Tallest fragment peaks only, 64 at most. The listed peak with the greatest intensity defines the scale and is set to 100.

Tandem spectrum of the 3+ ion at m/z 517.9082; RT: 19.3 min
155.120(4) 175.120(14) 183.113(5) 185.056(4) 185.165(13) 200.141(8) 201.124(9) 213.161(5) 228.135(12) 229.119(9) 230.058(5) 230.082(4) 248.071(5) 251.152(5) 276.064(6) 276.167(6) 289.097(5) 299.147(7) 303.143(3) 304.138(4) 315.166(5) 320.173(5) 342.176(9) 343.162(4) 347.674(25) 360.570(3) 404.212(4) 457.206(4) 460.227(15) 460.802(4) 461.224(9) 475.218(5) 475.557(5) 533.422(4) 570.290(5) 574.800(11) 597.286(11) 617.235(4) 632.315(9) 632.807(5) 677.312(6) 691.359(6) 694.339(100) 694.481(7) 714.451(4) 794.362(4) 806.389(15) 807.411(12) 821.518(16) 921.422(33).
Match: GAC(+57.02)DGGLNIPHGNNR (almost certain, 99%)
Modifications: carbamidomethylation on C3
Formula: C61H98N24O22S
Calculated mass: 1550.7008 Da
Bonds covered: 8 of 14
Ions assigned:
y1	175.12
int LN-CO	200.14
int LN	228.14
int C(+57.02)D-CO	248.07
int C(+57.02)D	276.06
b3	289.10
y5²⁺	299.15
int GGLN	342.18
int DGGL	343.16
y6²⁺	347.67
y7²⁺	404.21
y4	460.23
y13³⁺	475.22
y13³⁺ isotope	475.56
y11²⁺	574.80
y5	597.29
y12²⁺	632.32
y6-NH3	677.31
y6	694.34

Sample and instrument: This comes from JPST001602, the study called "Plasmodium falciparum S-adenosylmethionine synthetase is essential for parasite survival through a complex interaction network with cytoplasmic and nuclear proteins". Sample details: organism: Plasmodium falciparum; strain: NF54; extract: streptavidin pull-down of biotinylated proteins; method: nanoLC-MS/MS Orbitrap Exploris 480 DDA positive mode. Proteolysis was carried out with trypsin. Fragmentation used: HCD.